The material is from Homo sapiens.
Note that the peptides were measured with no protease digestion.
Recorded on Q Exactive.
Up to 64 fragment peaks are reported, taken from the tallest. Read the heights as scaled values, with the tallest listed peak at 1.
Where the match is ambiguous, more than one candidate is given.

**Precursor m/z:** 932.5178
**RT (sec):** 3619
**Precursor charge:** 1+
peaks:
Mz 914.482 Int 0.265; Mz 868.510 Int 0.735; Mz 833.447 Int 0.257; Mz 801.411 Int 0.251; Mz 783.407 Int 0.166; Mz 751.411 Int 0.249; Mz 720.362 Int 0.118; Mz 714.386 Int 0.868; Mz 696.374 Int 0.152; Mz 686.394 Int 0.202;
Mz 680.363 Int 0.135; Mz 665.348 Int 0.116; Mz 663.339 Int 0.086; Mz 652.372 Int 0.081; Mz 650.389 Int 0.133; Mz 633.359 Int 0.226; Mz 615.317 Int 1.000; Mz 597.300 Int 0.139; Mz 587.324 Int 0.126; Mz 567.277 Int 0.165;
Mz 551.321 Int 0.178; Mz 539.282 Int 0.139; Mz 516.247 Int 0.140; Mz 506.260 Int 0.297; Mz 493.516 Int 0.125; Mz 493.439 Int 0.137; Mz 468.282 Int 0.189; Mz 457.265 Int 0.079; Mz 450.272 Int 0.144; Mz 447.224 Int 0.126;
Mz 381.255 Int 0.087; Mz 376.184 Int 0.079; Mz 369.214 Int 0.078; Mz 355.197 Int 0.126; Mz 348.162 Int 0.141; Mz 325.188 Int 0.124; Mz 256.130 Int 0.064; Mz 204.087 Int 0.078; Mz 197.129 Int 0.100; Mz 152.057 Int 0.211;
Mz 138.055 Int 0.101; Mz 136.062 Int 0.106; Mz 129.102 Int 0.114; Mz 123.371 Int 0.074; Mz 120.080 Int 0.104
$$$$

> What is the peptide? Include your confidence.
VPASLM[Oxidation]VSL, probability 99%

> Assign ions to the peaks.
615.32 is b6 | 714.39 is b7 | 868.51 is precursor-CH4SO | 833.45 is y8 | 801.41 is b8 | 686.39 is a7 | 468.28 is b5 | 551.32 is b6-CH4SO | 783.41 is b8-H2O | 696.37 is b7-H2O | 450.27 is b5-H2O | 516.25 is int(PASLM[Oxidation]) | 597.30 is b6-H2O | 650.39 is b7-CH4SO | 587.32 is a6 | 355.20 is b4 | 447.22 is y4-H2O | 665.35 is y6 | 197.13 is b2 | 369.21 is int(PASL) | 256.13 is int(PAS)

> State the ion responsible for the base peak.
At m/z 615.317 the ion is b6, which denotes the first 6 residues (VPASLM), charge 1+.

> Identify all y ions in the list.
y6 and y8.

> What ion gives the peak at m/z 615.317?
What appears at m/z 615.317 is b6, namely the first 6 residues (VPASLM), charge 1+.